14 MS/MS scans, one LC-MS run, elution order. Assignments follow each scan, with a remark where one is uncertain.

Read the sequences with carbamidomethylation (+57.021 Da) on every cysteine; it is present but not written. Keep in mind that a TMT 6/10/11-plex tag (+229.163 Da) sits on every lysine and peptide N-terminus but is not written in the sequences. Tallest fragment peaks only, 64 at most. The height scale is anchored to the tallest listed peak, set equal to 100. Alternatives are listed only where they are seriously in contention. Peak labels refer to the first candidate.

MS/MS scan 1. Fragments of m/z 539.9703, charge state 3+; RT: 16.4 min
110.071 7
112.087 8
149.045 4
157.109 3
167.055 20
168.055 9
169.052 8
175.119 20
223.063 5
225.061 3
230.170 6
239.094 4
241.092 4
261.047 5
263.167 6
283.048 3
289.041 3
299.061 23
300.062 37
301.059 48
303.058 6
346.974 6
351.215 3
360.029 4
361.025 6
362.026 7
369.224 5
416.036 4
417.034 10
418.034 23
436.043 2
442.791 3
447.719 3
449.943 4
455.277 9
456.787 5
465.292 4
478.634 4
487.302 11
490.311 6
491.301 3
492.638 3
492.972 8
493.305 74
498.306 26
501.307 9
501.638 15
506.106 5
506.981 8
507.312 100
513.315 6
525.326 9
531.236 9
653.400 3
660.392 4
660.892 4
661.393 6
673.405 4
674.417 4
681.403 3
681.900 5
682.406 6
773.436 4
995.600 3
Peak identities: 175.119 y1, 525.326 y4, 263.167 y4(2+), 456.787 b4(2+), 157.109 y1-18, 995.600 b5-98, 498.306 b5-98(2+), 673.405 b8-98(2+), 507.312 precursor-98(3+), 351.215 int. PPR, 110.071 imm H, 112.087 imm R-17, 230.170 whole tag
What it could be:
- TKSHT(ph)PPRR (confidence 85%)
- other (confidence 15%)
Modified residues: phosphorylation on T5; Error: -1.7 ppm

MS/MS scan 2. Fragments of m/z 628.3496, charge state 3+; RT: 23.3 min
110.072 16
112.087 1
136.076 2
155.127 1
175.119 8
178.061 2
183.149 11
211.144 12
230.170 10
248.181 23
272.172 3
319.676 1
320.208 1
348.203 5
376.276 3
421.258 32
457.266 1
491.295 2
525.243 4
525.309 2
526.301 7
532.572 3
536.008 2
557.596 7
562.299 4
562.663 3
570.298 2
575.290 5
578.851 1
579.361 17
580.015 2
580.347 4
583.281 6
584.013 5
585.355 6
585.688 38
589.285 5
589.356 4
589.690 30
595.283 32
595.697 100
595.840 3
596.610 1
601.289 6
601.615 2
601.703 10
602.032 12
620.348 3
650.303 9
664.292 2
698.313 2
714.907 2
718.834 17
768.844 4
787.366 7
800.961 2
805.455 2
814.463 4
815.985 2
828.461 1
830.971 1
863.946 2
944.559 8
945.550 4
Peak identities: 376.276 y1, 491.295 y2, 421.258 y5(2+), 570.298 b6(2+), 944.559 b5-98, 595.697 precursor-98(3+), 112.087 imm R-17, 230.170 whole tag
What it could be:
- KSNSS(ph)PPRDK (confidence 55%)
- KSNS(ph)SPPRDK (confidence 20%)
- KS(ph)NSSPPRDK (confidence 15%)
Localization is not certain.

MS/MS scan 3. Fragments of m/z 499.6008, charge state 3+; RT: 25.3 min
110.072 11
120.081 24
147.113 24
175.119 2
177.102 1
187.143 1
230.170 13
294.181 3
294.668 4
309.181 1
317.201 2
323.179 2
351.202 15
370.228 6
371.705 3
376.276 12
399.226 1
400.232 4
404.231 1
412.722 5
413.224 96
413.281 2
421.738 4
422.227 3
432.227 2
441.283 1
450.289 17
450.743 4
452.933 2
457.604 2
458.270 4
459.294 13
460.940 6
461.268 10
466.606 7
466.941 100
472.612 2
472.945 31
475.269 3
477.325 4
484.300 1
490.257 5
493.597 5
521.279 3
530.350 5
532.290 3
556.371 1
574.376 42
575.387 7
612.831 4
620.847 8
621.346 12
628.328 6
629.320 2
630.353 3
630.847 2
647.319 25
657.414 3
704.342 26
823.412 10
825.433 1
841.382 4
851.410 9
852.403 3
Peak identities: 376.276 y1, 477.325 y2, 574.376 y3, 317.201 b1, 432.227 b2, 294.668 b3(2+), 323.179 b4(2+), 371.705 b5(2+), 556.371 y3-18, 657.414 y4-98, 484.300 y7-98(2+), 628.328 b4-17, 825.433 b6-98, 413.224 b6-98(2+), 404.231 a2, 466.941 precursor-98(3+), 493.597 precursor-18(3+), 230.170 whole tag
What it could be:
- SDRGPT(ph)PTK (confidence 99%)
Modified residues: phosphorylation on T6; Error: +0.3 ppm

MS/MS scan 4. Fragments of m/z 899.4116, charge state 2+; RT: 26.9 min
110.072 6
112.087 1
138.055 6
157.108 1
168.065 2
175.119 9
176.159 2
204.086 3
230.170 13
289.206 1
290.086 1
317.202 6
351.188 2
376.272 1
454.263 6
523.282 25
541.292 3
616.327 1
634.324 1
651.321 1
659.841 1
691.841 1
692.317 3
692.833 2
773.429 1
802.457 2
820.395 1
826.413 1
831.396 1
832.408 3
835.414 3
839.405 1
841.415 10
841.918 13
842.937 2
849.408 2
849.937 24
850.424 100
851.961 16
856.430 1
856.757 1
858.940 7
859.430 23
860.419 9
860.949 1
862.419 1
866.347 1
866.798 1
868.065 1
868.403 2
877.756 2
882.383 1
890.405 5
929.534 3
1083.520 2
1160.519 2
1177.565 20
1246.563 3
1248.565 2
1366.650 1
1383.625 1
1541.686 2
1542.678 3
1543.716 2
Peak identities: 175.119 y1, 1177.565 y11, 317.202 b1, 454.263 b2, 157.108 y1-18, 1160.519 y11-17, 1246.563 y12-98, 1383.625 y13-98, 692.317 y13-98(2+), 523.282 b3-98, 289.206 a1, 850.424 precursor-98(2+), 890.405 precursor-18(2+), 110.072 imm H, 112.087 imm R-17, 230.170 whole tag
What it could be:
- SHS(ph)PSMSQSGSQLR (confidence 75%)
- other (confidence 25%)

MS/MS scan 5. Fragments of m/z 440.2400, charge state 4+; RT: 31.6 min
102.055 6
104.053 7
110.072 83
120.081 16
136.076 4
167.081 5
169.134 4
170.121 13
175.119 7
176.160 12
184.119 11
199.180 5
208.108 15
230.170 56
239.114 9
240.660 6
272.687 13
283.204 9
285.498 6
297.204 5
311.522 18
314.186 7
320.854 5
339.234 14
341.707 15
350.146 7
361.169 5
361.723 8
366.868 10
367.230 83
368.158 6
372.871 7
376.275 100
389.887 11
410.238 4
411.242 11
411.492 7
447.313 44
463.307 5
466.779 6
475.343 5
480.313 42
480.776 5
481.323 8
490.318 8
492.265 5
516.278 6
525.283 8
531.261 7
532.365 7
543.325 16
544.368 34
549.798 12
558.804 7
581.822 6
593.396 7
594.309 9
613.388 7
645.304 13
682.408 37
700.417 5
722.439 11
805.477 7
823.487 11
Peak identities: 376.275 y1, 447.313 y2, 544.368 y3, 272.687 y3(2+), 367.230 b1, 184.119 b1(2+), 480.313 b2, 240.660 b2(2+), 593.396 b3, 297.204 b3(2+), 722.439 b4, 361.723 b4(2+), 823.487 b5, 480.776 b6(2+), 320.854 b6(3+), 613.388 y4-98, 700.417 y5-98, 805.477 b5-18, 558.804 b8-98(2+), 339.234 a1, 239.114 int. TH, 350.146 int. ETH-18, 368.158 int. ETH, 102.055 imm E, 110.072 imm H, 230.170 whole tag
What it could be:
- HLLETHSS(ph)PAK (confidence 85%)
- HLLETHS(ph)SPAK (confidence 10%)
Localization is not certain.
Modified residues: phosphorylation on S8; Error: +1.7 ppm

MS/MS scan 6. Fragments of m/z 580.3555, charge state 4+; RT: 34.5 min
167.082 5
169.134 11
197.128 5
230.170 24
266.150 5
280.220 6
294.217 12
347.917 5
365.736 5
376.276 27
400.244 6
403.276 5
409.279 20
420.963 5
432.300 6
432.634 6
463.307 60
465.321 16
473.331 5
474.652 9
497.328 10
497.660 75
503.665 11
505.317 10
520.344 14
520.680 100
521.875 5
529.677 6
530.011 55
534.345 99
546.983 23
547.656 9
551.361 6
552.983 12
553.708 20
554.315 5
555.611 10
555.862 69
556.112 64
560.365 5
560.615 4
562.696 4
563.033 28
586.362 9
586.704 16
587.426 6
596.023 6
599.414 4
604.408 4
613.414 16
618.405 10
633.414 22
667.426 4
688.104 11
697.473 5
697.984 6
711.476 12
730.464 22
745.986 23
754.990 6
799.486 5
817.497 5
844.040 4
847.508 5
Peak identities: 376.276 y1, 463.307 y2, 534.345 y3, 633.414 y4, 730.464 y5, 365.736 y5(2+), 587.426 b1, 294.217 b1(2+), 347.917 b3(3+), 613.414 b5(2+), 409.279 b5(3+), 711.476 b7(2+), 474.652 b7(3+), 799.486 y6-98, 400.244 y6-98(2+), 817.497 y12-98(2+), 604.408 b5-18(2+), 745.986 b8-98(2+), 844.040 b10-98(2+), 555.862 precursor-98(4+), 230.170 whole tag, 556.112 precursor-98(4+)+i
What it could be:
- KPKPSPVS(ph)PVASK (confidence 90%)
- KPKPS(ph)PVSPVASK (confidence 5%)
Localization is not certain.
Modified residues: phosphorylation on S8; Error: -0.7 ppm

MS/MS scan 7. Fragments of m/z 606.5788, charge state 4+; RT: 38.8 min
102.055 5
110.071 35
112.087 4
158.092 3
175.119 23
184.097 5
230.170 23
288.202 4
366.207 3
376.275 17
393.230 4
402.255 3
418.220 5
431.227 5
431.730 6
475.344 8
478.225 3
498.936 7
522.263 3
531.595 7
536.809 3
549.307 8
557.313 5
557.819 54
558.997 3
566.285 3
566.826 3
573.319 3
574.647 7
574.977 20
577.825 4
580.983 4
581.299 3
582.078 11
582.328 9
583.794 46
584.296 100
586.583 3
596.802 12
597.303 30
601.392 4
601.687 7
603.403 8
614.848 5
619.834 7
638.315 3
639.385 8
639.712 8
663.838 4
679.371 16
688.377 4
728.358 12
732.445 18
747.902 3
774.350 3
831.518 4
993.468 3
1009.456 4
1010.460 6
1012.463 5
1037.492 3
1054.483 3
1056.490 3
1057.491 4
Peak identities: 376.275 y1, 475.344 y2, 603.403 y3, 732.445 y4, 831.518 y5, 549.307 y7(2+), 663.838 b7(2+), 728.358 b8(2+), 531.595 b9(3+), 614.848 b7-98(2+), 679.371 b8-98(2+), 747.902 b9-98(2+), 582.078 precursor-98(4+), 102.055 imm E, 110.071 imm H, 230.170 whole tag, 582.328 precursor-98(4+)+i
What it could be:
- KQSES(ph)VEEHVEQVK (confidence 60%)
- KQS(ph)ESVEEHVEQVK (confidence 30%)
Localization is not certain.

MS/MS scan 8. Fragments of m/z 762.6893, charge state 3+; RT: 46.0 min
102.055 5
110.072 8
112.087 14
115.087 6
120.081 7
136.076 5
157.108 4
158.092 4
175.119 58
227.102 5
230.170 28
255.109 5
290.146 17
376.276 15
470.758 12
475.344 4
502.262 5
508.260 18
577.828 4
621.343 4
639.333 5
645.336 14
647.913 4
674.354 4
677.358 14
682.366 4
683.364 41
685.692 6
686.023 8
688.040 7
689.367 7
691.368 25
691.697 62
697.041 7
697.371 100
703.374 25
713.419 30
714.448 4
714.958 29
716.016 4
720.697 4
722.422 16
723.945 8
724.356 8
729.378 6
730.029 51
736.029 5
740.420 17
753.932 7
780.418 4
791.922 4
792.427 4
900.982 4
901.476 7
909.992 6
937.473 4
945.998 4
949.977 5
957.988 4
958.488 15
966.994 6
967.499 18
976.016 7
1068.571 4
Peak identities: 175.119 y1, 290.146 y2, 508.260 b2, 621.343 b3, 470.758 b5(2+), 157.108 y1-18, 158.092 y1-17, 949.977 b13-98(2+), 730.029 precursor-98(3+), 102.055 imm E, 112.087 imm R-17, 136.076 imm Y, 230.170 whole tag
What it could be:
- YDIYRVPS(ph)RQS(ph)LEDR (confidence 65%)
- YDIY(ph)RVPS(ph)RQSLEDR (confidence 15%)
- YDIY(ph)RVPSRQS(ph)LEDR (confidence 15%)
Localization is not certain.

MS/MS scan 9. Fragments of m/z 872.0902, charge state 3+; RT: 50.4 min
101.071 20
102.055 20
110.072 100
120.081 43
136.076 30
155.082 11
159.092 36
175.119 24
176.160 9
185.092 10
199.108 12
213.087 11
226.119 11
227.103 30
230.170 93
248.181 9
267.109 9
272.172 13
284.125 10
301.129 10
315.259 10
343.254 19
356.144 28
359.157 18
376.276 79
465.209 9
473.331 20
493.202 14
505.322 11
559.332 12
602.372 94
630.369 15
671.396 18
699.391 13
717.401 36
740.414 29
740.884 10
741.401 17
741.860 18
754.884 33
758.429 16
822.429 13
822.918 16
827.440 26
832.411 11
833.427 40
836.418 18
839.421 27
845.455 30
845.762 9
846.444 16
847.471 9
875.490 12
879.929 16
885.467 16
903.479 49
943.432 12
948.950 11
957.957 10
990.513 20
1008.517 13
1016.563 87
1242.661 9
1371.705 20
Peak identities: 376.276 y1, 505.322 y2, 602.372 y3, 943.432 y6, 343.254 b1, 559.332 b3, 630.369 b4, 717.401 b5, 903.479 b6, 1016.563 b7, 1242.661 b9, 1371.705 b10, 754.884 b11(2+), 836.418 b12(2+), 879.929 b13(2+), 671.396 y4-98, 758.429 y5-98, 845.455 y6-98, 1008.517 y7-98, 699.391 b5-18, 885.467 b6-18, 957.957 b15-98(2+), 315.259 a1, 875.490 a6, 839.421 precursor-98(3+), 199.108 int. PE-28, 227.103 int. PE, 267.109 int. EH, 301.129 int. HY, 356.144 int. PEE, 493.202 int. PEEH, 102.055 imm E, 110.072 imm H, 136.076 imm Y, 159.092 imm W, 230.170 whole tag
What it could be:
- ISEASWLPEEHYSSS(ph)PEK (confidence 95%)
Modified residues: phosphorylation on S15; Error: +3.1 ppm

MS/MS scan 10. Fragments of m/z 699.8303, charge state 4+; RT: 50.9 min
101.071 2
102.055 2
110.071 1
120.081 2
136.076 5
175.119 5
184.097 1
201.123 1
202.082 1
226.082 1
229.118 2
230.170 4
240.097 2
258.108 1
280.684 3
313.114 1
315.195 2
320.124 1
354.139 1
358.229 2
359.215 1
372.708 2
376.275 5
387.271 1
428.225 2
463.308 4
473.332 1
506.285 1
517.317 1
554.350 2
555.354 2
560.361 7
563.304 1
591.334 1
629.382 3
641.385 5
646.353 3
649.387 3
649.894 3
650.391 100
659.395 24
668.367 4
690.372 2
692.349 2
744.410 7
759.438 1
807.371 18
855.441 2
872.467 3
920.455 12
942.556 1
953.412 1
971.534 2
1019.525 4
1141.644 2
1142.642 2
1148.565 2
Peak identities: 376.275 y1, 463.308 y2, 560.361 y3, 280.684 y3(2+), 359.215 b1, 506.285 b2, 563.304 b3, 692.349 b4, 807.371 b5, 920.455 b6, 1019.525 b7, 1148.565 b8, 629.382 y4-98, 315.195 y4-98(2+), 744.410 y5-98, 372.708 y5-98(2+), 872.467 y6-98, 953.412 y6-17, 971.534 y7-98, 101.071 imm Q, 102.055 imm E, 120.081 imm F, 136.076 imm Y, 230.170 whole tag
What it could be:
- EFGEDLVEQNSSYVQDS(ph)PSK (confidence 99%)
Modified residues: phosphorylation on S17; Error: -0.8 ppm

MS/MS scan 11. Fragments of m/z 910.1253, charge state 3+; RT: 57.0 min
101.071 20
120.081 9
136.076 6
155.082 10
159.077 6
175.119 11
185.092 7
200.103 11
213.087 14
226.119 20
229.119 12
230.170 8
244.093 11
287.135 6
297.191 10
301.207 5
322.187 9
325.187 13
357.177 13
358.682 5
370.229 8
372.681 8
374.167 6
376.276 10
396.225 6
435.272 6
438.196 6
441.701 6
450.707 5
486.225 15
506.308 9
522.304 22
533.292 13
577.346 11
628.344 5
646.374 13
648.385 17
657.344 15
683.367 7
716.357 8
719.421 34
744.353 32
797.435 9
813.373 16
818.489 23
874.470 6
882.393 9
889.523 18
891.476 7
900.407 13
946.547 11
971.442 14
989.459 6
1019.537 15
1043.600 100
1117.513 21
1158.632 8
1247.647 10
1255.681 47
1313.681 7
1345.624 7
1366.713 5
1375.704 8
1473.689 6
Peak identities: 175.119 y1, 322.187 y2, 435.272 y3, 506.308 y4, 577.346 y5, 648.385 y6, 719.421 y7, 818.489 y8, 889.523 y9, 946.547 y10, 1043.600 y11, 522.304 y11(2+), 1158.632 y12, 1255.681 y13, 628.344 y13(2+), 301.207 b1, 744.353 b4, 989.459 b7, 1117.513 b8, 1345.624 b10, 1473.689 b11, 1366.713 y14-17, 683.367 y14-18(2+), 370.229 b2-98, 533.292 b3-98, 646.374 b4-98, 813.373 b5-18, 900.407 b6-18, 891.476 b7-98, 971.442 b7-18, 1019.537 b8-98, 1247.647 b10-98, 1375.704 b11-98, 716.357 a4, 155.082 int. PG, 159.077 int. SA, 185.092 int. PD-28, 200.103 int. AQ, 213.087 int. PD, 226.119 int. QP, 229.119 int. LD, 244.093 int. DQ, 287.135 int. SAQ, 325.187 int. PGAV, 357.177 int. QLD, 374.167 int. SSAQ, 396.225 int. PGAVA, 438.196 int. QPDP, 101.071 imm Q, 120.081 imm F, 136.076 imm Y, 230.170 whole tag
What it could be:
- AS(ph)YISSAQLDQPDPGAVAAAAIFR (confidence 99%)
Modified residues: phosphorylation on S2; Error: +2.5 ppm

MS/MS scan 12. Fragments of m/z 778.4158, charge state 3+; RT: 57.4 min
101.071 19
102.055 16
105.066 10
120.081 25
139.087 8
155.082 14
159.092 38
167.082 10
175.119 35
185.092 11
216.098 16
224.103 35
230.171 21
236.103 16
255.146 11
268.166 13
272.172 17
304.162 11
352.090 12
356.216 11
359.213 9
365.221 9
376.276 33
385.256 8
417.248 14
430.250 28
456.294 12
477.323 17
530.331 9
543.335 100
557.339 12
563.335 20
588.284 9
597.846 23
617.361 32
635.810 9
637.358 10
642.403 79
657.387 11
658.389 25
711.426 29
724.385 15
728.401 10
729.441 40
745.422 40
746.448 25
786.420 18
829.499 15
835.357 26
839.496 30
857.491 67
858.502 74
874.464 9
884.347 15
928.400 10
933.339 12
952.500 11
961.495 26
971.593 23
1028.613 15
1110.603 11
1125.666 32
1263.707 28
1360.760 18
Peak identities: 175.119 y1, 304.162 y2, 417.248 y3, 530.331 y4, 617.361 y5, 745.422 y6, 858.502 y7, 971.593 y8, 1028.613 y9, 1125.666 y10, 563.335 y10(2+), 952.500 y17(2+), 359.213 b1, 430.250 b2, 543.335 b3, 642.403 b4, 729.441 b5, 857.491 b6, 728.401 y6-17, 597.846 y11-98(2+), 711.426 b5-18, 1110.603 b9-98, 829.499 a6, 155.082 int. PG, 167.082 int. PS-18, 185.092 int. PS, 216.098 int. SQ, 268.166 int. PGL, 352.090 int. PSS(ph), 356.216 int. LLE, 101.071 imm Q, 102.055 imm E, 230.171 whole tag
What it could be:
- EALVSQPSS(ph)PGLLQSLLER (confidence 90%)
- EALVSQPS(ph)SPGLLQSLLER (confidence 5%)
Localization is not certain.
Modified residues: phosphorylation on S9; Error: +0.6 ppm

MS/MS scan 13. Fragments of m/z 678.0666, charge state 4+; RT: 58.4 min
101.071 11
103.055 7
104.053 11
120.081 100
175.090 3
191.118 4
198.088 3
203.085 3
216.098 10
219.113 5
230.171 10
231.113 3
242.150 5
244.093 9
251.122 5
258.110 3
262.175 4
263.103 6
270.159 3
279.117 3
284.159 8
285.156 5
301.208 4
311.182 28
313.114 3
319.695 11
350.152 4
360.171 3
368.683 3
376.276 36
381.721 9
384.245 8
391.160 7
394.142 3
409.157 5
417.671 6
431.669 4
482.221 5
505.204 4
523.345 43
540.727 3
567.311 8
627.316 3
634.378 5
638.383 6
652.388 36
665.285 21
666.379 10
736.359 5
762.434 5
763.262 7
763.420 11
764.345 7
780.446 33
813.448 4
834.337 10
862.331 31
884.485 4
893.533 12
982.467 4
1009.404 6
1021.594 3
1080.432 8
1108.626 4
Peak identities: 376.276 y1, 523.345 y2, 262.175 y2(2+), 652.388 y3, 780.446 y4, 893.533 y5, 1021.594 y6, 1108.626 y7, 301.208 b1, 482.221 b2, 763.262 b4, 862.331 b5, 1009.404 b6, 1080.432 b7, 634.378 y3-18, 762.434 y4-18, 763.420 y4-17, 381.721 y4-18(2+), 384.245 b2-98, 665.285 b4-98, 764.345 b5-98, 982.467 b7-98, 834.337 a5, 175.090 int. AM-28, 191.118 int. FA-28, 198.088 int. QS-18, 203.085 int. AM, 216.098 int. QS, 219.113 int. FA, 242.150 int. QI, 244.093 int. DQ, 251.122 int. MF-28, 258.110 int. QE, 263.103 int. FD, 279.117 int. MF, 350.152 int. FAM, 391.160 int. FDQ, 394.142 int. MFD, 101.071 imm Q, 104.053 imm M, 120.081 imm F, 230.171 whole tag
What it could be:
- AT(ph)S(ph)NVFAMFDQSQIQEFK (confidence 99%)
Modified residues: phosphorylation on T2 and phosphorylation on S3; Error: +0.3 ppm

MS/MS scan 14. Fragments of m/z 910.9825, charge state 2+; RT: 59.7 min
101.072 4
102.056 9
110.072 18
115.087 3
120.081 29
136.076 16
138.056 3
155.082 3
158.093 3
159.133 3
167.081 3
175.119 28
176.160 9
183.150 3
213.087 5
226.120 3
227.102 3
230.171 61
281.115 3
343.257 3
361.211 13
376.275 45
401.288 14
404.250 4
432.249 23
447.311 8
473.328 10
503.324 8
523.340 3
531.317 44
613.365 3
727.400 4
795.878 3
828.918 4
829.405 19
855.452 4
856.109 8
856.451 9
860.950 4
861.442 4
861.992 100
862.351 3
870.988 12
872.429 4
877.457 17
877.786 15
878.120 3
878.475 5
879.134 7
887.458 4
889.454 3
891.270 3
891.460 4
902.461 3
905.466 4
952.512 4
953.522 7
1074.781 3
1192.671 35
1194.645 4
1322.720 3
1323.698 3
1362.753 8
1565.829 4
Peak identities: 175.119 y1, 401.288 y3, 613.365 y5, 361.211 b1, 432.249 b2, 531.317 b3, 158.093 y1-17, 1192.671 y11-98, 404.250 a2, 503.324 a3, 861.992 precursor-98(2+), 902.461 precursor-17(2+), 213.087 int. PD, 230.171 whole tag
What it could be:
- MAVPIS(ph)VSNPDLLR (confidence 75%)
- MAVPISVS(ph)NPDLLR (confidence 20%)
Localization is not certain.

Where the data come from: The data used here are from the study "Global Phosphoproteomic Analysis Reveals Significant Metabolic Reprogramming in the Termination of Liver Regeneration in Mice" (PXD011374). Source organism: Mus musculus. The sample: material: liver; extract: phosphopeptides (IMAC enrichment). The peptides result from digestion with trypsin. Tandem mass spectra were obtained on Q Exactive Plus by means of HCD fragmentation.